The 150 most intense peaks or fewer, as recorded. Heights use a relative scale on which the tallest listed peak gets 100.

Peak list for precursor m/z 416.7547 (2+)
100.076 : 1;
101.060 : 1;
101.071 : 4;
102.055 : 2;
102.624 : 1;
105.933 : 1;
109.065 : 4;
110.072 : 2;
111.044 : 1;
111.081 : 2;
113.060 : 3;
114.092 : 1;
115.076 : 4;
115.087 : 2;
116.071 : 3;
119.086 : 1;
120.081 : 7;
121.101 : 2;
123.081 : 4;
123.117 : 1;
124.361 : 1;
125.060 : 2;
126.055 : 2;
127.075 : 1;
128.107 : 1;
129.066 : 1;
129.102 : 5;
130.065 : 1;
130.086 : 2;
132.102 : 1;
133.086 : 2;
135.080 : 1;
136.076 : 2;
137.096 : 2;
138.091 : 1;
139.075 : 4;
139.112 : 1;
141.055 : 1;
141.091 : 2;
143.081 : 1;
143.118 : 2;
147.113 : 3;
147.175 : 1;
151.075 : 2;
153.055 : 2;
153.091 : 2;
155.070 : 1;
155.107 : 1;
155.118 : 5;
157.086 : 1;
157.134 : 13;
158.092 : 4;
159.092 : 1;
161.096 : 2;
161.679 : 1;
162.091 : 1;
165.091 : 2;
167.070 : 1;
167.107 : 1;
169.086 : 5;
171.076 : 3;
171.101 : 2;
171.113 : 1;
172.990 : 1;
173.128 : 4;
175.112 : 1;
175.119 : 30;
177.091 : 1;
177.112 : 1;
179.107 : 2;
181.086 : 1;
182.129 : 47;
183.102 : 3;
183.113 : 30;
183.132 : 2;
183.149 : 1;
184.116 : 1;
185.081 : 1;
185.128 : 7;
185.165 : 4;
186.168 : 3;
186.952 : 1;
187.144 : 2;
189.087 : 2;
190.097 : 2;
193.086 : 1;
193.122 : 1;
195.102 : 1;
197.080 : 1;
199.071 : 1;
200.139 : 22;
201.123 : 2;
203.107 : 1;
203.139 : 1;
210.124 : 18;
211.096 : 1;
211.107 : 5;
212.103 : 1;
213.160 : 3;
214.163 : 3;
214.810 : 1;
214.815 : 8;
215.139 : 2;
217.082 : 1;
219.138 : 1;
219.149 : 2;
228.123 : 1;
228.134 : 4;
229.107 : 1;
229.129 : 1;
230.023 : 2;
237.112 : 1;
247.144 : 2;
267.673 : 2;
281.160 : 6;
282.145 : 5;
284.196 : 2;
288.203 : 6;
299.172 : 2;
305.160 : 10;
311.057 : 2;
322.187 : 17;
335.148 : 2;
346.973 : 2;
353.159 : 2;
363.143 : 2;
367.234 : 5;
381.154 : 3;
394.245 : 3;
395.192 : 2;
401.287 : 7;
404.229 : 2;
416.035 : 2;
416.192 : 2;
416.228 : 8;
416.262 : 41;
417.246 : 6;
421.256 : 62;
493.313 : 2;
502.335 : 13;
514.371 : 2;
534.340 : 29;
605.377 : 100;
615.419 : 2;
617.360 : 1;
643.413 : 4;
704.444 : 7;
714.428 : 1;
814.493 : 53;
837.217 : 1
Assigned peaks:
y(1): 175.12
y(2): 322.19
y(3): 421.26
y(4): 534.34
y(4)++: 267.67
y(5): 605.38
y(6): 704.44
b(2): 228.13
b(3): 299.17
y(1)-NH3: 158.09
y(2)-NH3: 305.16
y(3)-NH3: 404.23
b(2)-H2O: 210.12
b(2)-NH3: 211.11
b(3)-H2O: 281.16
b(3)-NH3: 282.15
b(4)-H2O: 394.25
b(5)-H2O: 493.31
a(1): 101.07
a(2): 200.14
int. VA-CO: 143.12
int. AI-CO: 157.13
int. VA: 171.11
int. AI: 185.13
int. IV-CO: 185.17
int. IV: 213.16
int. VF-CO: 219.15
int. VF: 247.14
int. VAI: 284.20
imm F: 120.08
What it could be:
* QVAIVFR	very high, 99%
Mods: none; Elemental formula: C39H65N11O9; Error: -2.2 ppm; Protein: Transcription factor p65 (RELA, Q04206); Location: 247-253; Order taken from the database: none

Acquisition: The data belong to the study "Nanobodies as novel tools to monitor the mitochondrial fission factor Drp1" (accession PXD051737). The sample material stems from Homo sapiens. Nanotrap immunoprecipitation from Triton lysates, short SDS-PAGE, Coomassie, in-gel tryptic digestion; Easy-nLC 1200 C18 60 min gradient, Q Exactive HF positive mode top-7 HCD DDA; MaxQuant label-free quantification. Sample conditions: strain: U2OS; material: cell lysate pull-down (bound fraction); extract: nanotrap immunoprecipitation. Enzyme used for proteolysis: trypsin. The instrument used was Q Exactive HF. Fragment m/z values are singly charged equivalents where a charge could be assigned, and as recorded otherwise.